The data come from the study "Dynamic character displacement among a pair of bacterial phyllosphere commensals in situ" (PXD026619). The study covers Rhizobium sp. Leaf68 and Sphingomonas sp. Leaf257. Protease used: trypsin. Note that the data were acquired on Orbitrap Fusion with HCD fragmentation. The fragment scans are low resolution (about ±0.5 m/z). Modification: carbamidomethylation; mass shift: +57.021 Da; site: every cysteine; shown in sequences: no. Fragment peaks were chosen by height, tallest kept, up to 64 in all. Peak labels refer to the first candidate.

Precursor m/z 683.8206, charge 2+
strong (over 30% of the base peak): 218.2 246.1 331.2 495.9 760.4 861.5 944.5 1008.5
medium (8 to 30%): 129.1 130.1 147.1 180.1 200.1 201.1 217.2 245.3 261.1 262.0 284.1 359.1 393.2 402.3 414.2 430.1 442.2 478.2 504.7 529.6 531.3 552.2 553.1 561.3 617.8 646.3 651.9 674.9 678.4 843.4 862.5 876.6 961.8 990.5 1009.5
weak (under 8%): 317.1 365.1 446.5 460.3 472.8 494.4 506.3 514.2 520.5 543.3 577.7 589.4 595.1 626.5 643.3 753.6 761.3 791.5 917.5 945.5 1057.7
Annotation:
| m/z | ion |
|---|---|
| 129.1 | y1-H2O |
| 147.1 | y1 |
| 200.1 | y2-H2O |
| 201.1 | y2-NH3 |
| 218.2 | y2 |
| 246.1 | b3 |
| 331.2 | y3 |
| 359.1 | b4 |
| 402.3 | y4 |
| 478.2 | a5 |
| 495.9 | y9-H2O²⁺ |
| 504.7 | y9²⁺ |
| 506.3 | b5 |
| 514.2 | y5-NH3 |
| 531.3 | y5 |
| 561.3 | y10²⁺ |
| 589.4 | b6-H2O |
| 646.3 | y6 |
| 674.9 | precursor-H2O²⁺ |
| 760.4 | y7 |
| 761.3 | y7 iso1 |
| 843.4 | y8-H2O |
| 861.5 | y8 |
| 862.5 | y8 iso1 |
| 1008.5 | y9 |
| 1009.5 | y9 iso1 |
Ranking:
#1 GGMIM[Oxidation]TNDEAIAK, probability 99%
Elemental formula: C55H95N15O21S2; Bond coverage: 10 of 12